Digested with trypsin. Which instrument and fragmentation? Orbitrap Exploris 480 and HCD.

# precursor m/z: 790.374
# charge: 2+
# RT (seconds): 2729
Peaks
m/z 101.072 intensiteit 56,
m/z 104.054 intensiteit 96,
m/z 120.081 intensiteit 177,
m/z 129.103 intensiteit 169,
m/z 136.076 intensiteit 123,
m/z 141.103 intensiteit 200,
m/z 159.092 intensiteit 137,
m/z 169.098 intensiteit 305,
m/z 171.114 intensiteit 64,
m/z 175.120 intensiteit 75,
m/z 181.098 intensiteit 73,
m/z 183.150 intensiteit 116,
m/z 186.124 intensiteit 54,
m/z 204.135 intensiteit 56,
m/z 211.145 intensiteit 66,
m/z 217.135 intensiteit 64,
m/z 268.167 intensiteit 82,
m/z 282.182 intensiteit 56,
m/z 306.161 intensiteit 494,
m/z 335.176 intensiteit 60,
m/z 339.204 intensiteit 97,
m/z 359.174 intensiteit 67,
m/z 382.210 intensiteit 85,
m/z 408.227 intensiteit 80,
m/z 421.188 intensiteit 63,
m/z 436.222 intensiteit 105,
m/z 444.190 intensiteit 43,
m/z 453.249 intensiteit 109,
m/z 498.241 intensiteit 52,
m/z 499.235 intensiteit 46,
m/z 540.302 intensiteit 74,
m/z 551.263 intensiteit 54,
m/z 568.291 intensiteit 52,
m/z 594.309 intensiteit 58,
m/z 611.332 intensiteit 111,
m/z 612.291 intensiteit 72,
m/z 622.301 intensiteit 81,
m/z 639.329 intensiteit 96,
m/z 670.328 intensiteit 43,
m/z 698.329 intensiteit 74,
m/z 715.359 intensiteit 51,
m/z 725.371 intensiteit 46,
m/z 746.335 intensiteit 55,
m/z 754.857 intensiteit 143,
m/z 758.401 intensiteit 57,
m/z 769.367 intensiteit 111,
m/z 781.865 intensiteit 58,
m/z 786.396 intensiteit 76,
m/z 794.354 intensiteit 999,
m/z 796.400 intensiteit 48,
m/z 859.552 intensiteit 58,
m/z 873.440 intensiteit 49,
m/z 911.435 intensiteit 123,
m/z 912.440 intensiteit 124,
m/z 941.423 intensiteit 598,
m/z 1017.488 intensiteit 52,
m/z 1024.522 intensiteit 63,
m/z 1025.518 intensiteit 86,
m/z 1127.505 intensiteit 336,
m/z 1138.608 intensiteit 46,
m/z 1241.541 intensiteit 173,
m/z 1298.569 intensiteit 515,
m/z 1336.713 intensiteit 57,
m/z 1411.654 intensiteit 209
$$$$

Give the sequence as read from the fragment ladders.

A precursor at m/z 790.374 with charge 2+ means a neutral mass of 1578.733 Da.

From the C-terminus, the y series, with water plus one proton (19.018) as its origin:
y1 175.120: +156.102 = R
y2 306.161: +131.041 = M
y3 421.188: +115.027 = D
y? 794.354: +373.166 = a stretch of undetermined residues
y? 941.423: +147.069 = F
y? 1127.505: +186.082 = W
y? 1241.541: +114.036 = N
y? 1298.569: +57.028 = G
y? 1411.654: +113.085 = L/I
MH+ minus the last y ion: 168.09 = maybe A + P; order not shown

From the N-terminus, the b series, with one proton (1.007) as its origin:
b2 169.098: +168.091 = maybe A + P; order not shown
b3 282.182: +113.084 = L/I
b4 339.204: +57.022 = G
b5 453.249: +114.045 = N
b6 639.329: +186.080 = W
b7 786.396: +147.067 = F

Result: [168.091]LGNWF[373.166]DMR, incomplete where a mass is shown. Any L could be I.

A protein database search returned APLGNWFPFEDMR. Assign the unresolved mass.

168.091 = AP (calculated 168.090)
373.166 = PFE (calculated 373.164)
Total: 1578.729 Da calculated, 1578.733 Da from the precursor.

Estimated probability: 99%
Ion assignments: 175.12 [y1+ +R], 306.16 [y2+ +M], 421.19 [y3+ +D], 794.35 [y6+ +PFE], 941.42 [y7+ +F], 1127.51 [y8+ +W], 1241.54 [y9+ +N], 1298.57 [y10+ +G], 1411.65 [y11+ +L], 754.86 [y12++ +P], 169.10 [b2+ +AP], 282.18 [b3+ +L], 339.20 [b4+ +G], 453.25 [b5+ +N], 639.33 [b6+ +W], 786.40 [b7+ +F], 436.22 [b5-NH3+], 622.30 [b6-NH3+], 769.37 [b7-NH3+], 141.10 [a2+], 611.33 [a6+], 758.40 [a7+], 781.87 [parent-NH3++], 171.11 [internal-LG], 183.15 [internal-PL-CO], 211.15 [internal-PL], 268.17 [internal-PLG], 382.21 [internal-PLGN], 568.29 [internal-PLGNW], 715.36 [internal-PLGNWF], 104.05 [Imm-M], 120.08 [Imm-F], 159.09 [Imm-W]
Apparently also in the isolation window: MGPSMALGGTQPTLIDALNYMGK (3+), giving 204.14 [y2+], 335.18 [y3+], 498.24 [y4+], 725.37 [y6+], 911.44 [y8+], 1024.52 [y9+]